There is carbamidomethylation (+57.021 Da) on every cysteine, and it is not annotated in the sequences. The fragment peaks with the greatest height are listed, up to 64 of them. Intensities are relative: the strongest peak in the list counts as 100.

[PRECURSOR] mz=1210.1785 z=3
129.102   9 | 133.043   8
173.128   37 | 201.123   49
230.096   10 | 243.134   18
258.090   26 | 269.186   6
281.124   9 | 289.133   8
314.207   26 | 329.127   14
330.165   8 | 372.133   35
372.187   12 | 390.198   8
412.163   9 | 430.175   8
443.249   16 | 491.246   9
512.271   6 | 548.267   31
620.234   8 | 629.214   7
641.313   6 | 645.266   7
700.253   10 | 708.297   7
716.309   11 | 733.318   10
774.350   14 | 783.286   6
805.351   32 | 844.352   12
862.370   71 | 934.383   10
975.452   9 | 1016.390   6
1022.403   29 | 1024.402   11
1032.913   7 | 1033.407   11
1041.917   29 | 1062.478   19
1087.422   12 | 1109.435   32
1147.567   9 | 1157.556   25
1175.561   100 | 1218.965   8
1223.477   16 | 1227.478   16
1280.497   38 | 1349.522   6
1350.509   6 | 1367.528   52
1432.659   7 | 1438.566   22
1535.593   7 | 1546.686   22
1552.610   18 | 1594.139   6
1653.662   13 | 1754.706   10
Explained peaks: y3 +S(fo)QK = 390.198 | y4 +T = 491.246 | y5 +G = 548.267 | y6 +C = 708.297 | y7 +P = 805.351 | y8 +G = 862.370 | y9 +C = 1022.403 | y10 +S = 1109.435 | y11 +N = 1223.477 | y12 +G = 1280.497 | y13 +S = 1367.528 | y14 +A = 1438.566 | y15 +N = 1552.610 | y16 +T = 1653.662 | y17 +T = 1754.706 | y20^2+ +PCA = 1041.917 | y23^2+ +PCN = 1227.478 | b2 +SL = 201.123 | b3 +L = 314.207 | b4 +E = 443.249 | b7 +SED = 774.350 | b8 +C = 934.383 | b9 +K = 1062.478 | b10 +L = 1175.561 | b13 +PCN = 1546.686 | y1-H2O = 129.102 | y3-H2O = 372.187 | y13-H2O = 1349.522 | y13-NH3 = 1350.509 | y15-NH3 = 1535.593 | y20-H2O^2+ = 1032.913 | y20-NH3^2+ = 1033.407 | y23-NH3^2+ = 1218.965 | b5-H2O = 512.271 | b6-H2O = 641.313 | b10-H2O = 1157.556 | a2 = 173.128 | a10 = 1147.567 | int. PC-CO = 230.096 | int. LE = 243.134 | int. PC = 258.090 | int. CK = 289.133 | int. PCA = 329.127 | int. LES = 330.165 | int. PCN = 372.133 | int. PCAT = 430.175 | int. PCNPC = 629.214 | int. PCATTN = 645.266 | int. PCNPCA = 700.253 | immonium C(cam) = 133.043
Hits:
* SLLESEDCKLPCNPCATTNASGNSCGPCGTS(fo)QK - good
Modified residues: formylation on S31; Formula: C141H230N44O58S5; Theoretical neutral mass: 3627.5004 Da; Precursor mass error: +3.7 ppm; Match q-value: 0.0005; Source protein: Keratin, type I cuticular Ha4 (KRT34, O76011); Residues: 358-390; Organism: Homo sapiens; Neutral mass: 3627.514 Da

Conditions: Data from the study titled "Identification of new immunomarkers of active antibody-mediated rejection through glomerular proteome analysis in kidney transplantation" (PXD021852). The sample material stems from Homo sapiens. Glomeruli were laser-microdissected from formalin-fixed kidney allograft biopsies to characterise the glomerular proteome of active and chronic active antibody-mediated rejection compared with stable graft controls. Each biopsy was analysed in duplicate by label-free proteomics. The sample was digested using trypsin. Spectrometer: Orbitrap Fusion Lumos.